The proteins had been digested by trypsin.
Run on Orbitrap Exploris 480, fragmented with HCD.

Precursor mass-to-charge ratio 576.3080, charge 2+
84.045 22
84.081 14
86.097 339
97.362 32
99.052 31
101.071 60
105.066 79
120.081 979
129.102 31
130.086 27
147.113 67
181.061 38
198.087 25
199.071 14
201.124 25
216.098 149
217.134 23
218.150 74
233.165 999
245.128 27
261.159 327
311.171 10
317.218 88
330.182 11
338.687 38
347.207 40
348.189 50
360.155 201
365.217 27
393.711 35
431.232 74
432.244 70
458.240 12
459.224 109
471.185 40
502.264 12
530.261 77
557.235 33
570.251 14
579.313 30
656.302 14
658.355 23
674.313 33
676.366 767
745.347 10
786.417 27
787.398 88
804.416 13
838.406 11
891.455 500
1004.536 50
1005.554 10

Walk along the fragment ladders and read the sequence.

A precursor at m/z 576.3080 with charge 2+ means a neutral mass of 1150.601 Da.

Take water plus a proton (19.018) as the start and read the y series from the C-terminus:
y1 147.113: +128.095 = K
y2 218.150: +71.037 = A
y3 317.218: +99.068 = V
y4 432.244: +115.026 = D
y5 579.313: +147.069 = F
y6 676.366: +97.053 = P
y8 891.455: +215.089 = a gap consistent with N + T, or Q + S
y9 1004.536: +113.081 = L/I
Gap between the last y ion and the whole peptide (MH+): 147.07 = F

The b ions, taken from the N-terminus, build up from a proton (1.007):
b2 261.159: +260.152 = a gap consistent with F + L/I
b3 348.189: +87.030 = S

b 348.189 plus y 676.366 differs from the neutral mass plus two protons by 128.06 = Q

The matched peptide is FLSQPFDVAK, calculated mass 1150.602 Da. Caveat: nothing in these steps tells L from I.

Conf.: firm
Peak annotations: {"y1": 147.113, "y2": 218.150, "y3": 317.218, "y4": 432.244, "y5": 579.313, "y6": 676.366, "y6++": 338.687, "y8": 891.455, "y9": 1004.536, "b2": 261.159, "b3": 348.189, "y1-H2O": 129.102, "y1-NH3": 130.086, "y2-NH3": 201.124, "y6-H2O": 658.355, "y7-H2O": 786.417, "y7-NH3": 787.398, "y7-H2O++": 393.711, "b3-H2O": 330.182, "b4-H2O": 458.240, "b4-NH3": 459.224, "a2": 233.165, "internal SQ-H2O": 198.087, "internal SQ": 216.098, "internal PF-CO": 217.134, "internal PF": 245.128, "internal PFD": 360.155, "internal PFDVA": 530.261, "imm(Q-NH3)": 84.045, "imm(K-NH3)": 84.081, "imm(L/I)": 86.097, "imm(Q)": 101.071, "imm(F)": 120.081}